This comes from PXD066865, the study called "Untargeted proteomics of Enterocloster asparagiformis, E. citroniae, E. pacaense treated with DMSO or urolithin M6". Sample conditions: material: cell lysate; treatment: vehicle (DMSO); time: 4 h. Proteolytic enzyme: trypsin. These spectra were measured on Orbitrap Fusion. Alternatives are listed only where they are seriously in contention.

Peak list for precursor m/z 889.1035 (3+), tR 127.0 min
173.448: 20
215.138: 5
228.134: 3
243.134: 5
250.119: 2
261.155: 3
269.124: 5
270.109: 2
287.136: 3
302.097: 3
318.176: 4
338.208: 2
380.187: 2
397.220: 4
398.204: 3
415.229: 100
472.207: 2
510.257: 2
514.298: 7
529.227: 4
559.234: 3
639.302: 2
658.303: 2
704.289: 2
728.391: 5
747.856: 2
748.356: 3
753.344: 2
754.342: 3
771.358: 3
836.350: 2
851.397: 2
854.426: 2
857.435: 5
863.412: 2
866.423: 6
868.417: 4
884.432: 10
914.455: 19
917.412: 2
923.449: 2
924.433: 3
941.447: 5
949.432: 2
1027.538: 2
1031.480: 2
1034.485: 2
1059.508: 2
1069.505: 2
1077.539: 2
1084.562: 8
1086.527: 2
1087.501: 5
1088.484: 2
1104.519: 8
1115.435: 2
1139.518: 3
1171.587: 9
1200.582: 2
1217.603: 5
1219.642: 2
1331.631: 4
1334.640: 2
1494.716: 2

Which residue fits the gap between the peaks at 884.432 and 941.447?
The gap comes to 57.015. The residue that fits is glycine (G), residue mass 57.021.

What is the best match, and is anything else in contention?
* ELIGDENIGYINYSGLGEDVVPGNK - 99%

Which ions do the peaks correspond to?
a2	215.138
int. NI	228.134
b2	243.134
y2	261.155
int. PGN	269.124
int. GDE	302.097
y3	318.176
b3-18	338.208
y4-18	397.220
y4-17	398.204
y4	415.229
b5-18	510.257
y5	514.298
b6-18	639.302
y7	728.391
b7-18	753.344
b7	771.358
y8	857.435
b8-18	866.423
b8	884.432
y9	914.455
b9-18	923.449
b9-17	924.433
b9	941.447
y10	1027.538
y11	1084.562
b10-17	1087.501
b10	1104.519
y12	1171.587
b11-17	1200.582
b11	1217.603
b12	1331.631
b13	1494.716

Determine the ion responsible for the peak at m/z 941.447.
Peak m/z 941.447 -> b9: the first 9 residues (ELIGDENIG), charge 1+.

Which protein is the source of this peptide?
Pyruvate kinase (pyk, A0ABV1D8B3, Enterocloster hominis), residues 97 to 121.

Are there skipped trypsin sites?
There are none.

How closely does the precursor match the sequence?
-1.2 ppm, based on a calculated m/z of 889.1046.